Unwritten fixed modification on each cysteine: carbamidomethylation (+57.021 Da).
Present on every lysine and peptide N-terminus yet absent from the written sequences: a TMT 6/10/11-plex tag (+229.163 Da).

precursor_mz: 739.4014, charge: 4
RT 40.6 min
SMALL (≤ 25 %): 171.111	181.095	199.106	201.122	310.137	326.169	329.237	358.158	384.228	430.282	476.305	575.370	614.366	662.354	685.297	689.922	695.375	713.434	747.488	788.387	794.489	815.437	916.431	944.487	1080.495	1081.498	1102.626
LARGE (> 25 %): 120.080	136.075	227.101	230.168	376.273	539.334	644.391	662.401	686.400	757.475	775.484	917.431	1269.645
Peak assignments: {"376.273": "y1", "539.334": "y2", "686.400": "y3", "815.437": "y4", "944.487": "y5", "1269.645": "y8", "329.237": "b1", "476.305": "b2", "575.370": "b3", "662.401": "b4", "775.484": "b5", "1102.626": "b8", "644.391": "b4-H2O", "757.475": "b5-H2O", "747.488": "a5", "171.111": "internal PT-CO", "181.095": "internal PT-H2O", "199.106": "internal PT", "201.122": "internal SL", "227.101": "internal PE", "326.169": "internal PEV", "358.158": "internal LED", "685.297": "internal PTELED", "120.080": "immonium F", "136.075": "immonium Y", "230.168": "tag ion"}
Sequence: VFVSLPTELEDLIPEVEEFYK
Est. probability: 99%
PTMs: only the fixed ones
Calculated mass: 2953.5982 Da
Share of listed intensity explained: 79%
Order not fixed by the main ion series: P6-E8, L9-I13, P14-V16

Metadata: Enzymatic digestion was performed using trypsin. Fragmented using HCD.